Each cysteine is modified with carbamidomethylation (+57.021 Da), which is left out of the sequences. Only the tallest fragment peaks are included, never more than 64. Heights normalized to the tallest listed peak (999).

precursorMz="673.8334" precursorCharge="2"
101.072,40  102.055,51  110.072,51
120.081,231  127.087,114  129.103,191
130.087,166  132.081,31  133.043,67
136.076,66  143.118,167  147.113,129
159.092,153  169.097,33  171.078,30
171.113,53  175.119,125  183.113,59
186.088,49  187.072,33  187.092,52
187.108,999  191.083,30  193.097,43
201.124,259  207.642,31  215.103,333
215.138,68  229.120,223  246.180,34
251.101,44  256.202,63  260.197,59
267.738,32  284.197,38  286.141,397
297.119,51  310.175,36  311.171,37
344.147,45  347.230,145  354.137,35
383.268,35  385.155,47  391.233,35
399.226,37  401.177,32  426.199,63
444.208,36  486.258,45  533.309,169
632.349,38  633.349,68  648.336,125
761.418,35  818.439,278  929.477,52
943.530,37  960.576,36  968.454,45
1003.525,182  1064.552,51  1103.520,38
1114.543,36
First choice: DVEGQGLDWSLK
Match confidence: secure
Not ruled out: none in contention
Molecular formula: C59H91N15O21
Mass error: +0.6 ppm
Share of listed intensity explained: 68%
Cleavages seen: 9 of 11
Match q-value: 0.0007
Source protein: Neuroblast differentiation-associated protein AHNAK (AHNAK, Q09666)
Taxon: Homo sapiens
Precursor neutral mass: 1345.652 Da
Explained peaks:
101.072  imm(Q)
102.055  imm(E)
129.103  y1-H2O+
130.087  y1-NH3+
143.118  internal-GL-CO
147.113  y1+
159.092  imm(W)
171.113  internal-GL
183.113  internal-SL-H2O
186.088  internal-GQ
187.072  internal-EG
187.108  a2+
201.124  internal-SL
215.103  b2+
229.120  internal-VE
260.197  y2+
286.141  internal-VEG
344.147  b3+
347.230  y3+
533.309  y4+
648.336  y5+
761.418  y6+
818.439  y7+
929.477  y8-NH3+
1003.525  y9+

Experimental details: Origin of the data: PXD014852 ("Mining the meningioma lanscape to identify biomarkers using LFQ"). Origin (species): Homo sapiens. For digestion, trypsin was used. These are HCD spectra acquired on Q Exactive.